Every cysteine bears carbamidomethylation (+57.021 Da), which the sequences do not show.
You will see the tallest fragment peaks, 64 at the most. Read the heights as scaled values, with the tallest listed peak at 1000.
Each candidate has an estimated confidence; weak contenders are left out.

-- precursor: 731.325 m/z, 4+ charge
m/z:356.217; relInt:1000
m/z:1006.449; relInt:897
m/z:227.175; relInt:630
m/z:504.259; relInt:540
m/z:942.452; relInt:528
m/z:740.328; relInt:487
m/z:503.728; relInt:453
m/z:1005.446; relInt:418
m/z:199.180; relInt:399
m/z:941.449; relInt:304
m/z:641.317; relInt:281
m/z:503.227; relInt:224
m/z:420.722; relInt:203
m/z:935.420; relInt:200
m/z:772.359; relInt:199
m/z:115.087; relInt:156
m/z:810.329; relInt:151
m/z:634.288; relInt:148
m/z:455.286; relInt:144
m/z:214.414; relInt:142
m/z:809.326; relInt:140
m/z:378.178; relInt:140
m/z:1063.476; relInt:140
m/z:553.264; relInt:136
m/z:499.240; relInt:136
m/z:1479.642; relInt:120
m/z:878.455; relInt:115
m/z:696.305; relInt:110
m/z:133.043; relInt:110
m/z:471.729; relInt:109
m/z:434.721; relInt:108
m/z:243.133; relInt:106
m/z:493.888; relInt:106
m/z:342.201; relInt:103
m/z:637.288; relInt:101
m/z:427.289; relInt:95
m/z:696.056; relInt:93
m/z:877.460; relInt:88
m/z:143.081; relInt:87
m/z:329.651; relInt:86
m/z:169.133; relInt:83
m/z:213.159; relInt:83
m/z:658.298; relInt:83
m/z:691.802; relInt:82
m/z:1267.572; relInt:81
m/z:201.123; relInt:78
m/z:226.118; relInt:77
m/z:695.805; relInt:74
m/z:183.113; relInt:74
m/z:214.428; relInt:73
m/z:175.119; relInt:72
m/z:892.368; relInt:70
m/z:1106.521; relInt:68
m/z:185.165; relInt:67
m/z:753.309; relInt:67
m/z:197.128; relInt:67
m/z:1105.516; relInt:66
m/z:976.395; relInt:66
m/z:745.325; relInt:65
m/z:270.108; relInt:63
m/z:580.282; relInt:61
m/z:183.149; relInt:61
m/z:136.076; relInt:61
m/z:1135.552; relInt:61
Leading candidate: AAPQM(+15.99)REPIESGCPDGFQYMHPTMR
Probability correct: 0.90
PTMs: oxidation on M5; Bonds covered: 11 of 24; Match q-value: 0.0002; Precursor neutral mass: 2921.271 Da; Order not fixed by the main ion series: P3-E10, S11-C13, G16-F17, P22-M24
Peak annotations: 504.259 (y4) | 740.328 (y12++) | 641.317 (y5) | 935.420 (y7) | 772.359 (y6) | 115.087 (a2) | 634.288 (y10++) | 1063.476 (y8) | 1479.642 (y12) | 696.305 (y23++++ 2nd isotope) | 133.043 (imm C(cam)) | 493.888 (y12+++) | 696.056 (y23++++ isotope) | 143.081 (b2) | 658.298 (PQM(+15.99)RE internal) | 691.802 (y11++) | 1267.572 (y10) | 695.805 (y23++++) | 175.119 (y1) | 892.368 (y15++) | 270.108 (PDG internal) | 136.076 (imm Y)

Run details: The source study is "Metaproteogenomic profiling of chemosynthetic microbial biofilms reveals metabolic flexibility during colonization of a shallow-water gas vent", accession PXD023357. The sample: organism: microbial mat metagenome (Epsilon- and Gammaproteobacteria); material: filamentous microbial biofilm; setting: shallow-water marine gas vent, about 3 m depth; extract: total protein, Laemmli buffer and urea, in-gel trypsin digest; method: label-free nanoLC-MS/MS, C18, Q Exactive HF, data-dependent acquisition. The enzyme used for digestion was trypsin.